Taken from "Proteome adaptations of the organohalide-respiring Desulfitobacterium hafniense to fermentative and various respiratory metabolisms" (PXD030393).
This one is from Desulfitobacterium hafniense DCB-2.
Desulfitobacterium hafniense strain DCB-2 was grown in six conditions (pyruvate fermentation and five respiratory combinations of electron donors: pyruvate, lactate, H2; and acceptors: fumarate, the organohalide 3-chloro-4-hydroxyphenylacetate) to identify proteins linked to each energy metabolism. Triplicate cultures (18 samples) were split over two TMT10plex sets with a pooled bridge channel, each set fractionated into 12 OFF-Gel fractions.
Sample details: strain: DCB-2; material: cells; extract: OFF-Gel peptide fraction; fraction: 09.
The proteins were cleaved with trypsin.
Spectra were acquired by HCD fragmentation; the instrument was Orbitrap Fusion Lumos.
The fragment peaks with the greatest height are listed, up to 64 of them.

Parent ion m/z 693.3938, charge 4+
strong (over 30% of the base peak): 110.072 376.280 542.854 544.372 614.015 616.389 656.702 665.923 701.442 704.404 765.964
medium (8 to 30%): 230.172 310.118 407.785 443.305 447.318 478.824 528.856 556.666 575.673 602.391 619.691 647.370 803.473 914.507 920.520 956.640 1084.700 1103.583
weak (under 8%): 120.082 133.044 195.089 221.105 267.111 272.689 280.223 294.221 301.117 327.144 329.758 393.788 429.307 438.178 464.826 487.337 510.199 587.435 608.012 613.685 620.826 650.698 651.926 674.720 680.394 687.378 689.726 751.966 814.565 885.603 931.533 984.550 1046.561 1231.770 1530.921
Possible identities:
#1 [+229.1629]-K[+229.1629]VQAAQFVAEHGDQVC[+57.0215]PAK[+229.1629] | near certain
Mods: a TMT 6/10/11-plex tag on the N-terminus, a TMT 6/10/11-plex tag on K1, carbamidomethylation on C16 and a TMT 6/10/11-plex tag on K19 | Chemical formula: C114[13C]12H203N30[15N]3O34S | Theoretical neutral mass: 2769.5205 Da | Error: +9.2 ppm | Matched intensity: 87% | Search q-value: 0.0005 | Protein match: Alkyl hydroperoxide reductase C (Dhaf_0476, B8FTZ4)
Labelled peaks: {"y3": 544.372, "b7++": 616.389, "b6++": 542.854, "b13+++": 614.015, "y4": 704.404, "b8++": 665.923, "b10++": 765.964, "b9++": 701.442, "immonium H": 110.072, "b14+++": 656.702, "y1": 376.280, "tag ion": 230.172, "y2": 447.318, "b5++": 478.824, "y5": 803.473, "b3++": 407.785, "b11+++": 556.666, "internal HGD": 310.118, "y8": 1103.583, "b4++": 443.305, "b12+++": 575.673, "y6-NH3": 914.507, "b13++": 920.520, "b6": 1084.700, "b5": 956.640, "y2-H2O": 429.307, "internal HGDQ": 438.178, "y6": 931.533, "y3++": 272.689, "b15+++": 689.726, "immonium F": 120.082, "internal HG": 195.089, "y7": 1046.561, "b14++": 984.550, "y4-NH3": 687.378, "b7": 1231.770, "b10": 1530.921, "internal GDQ": 301.117, "b1++": 294.221, "internal EH": 267.111, "b4": 885.603, "b1": 587.435, "y9++": 620.826, "b3": 814.565, "immonium C(cam)": 133.044}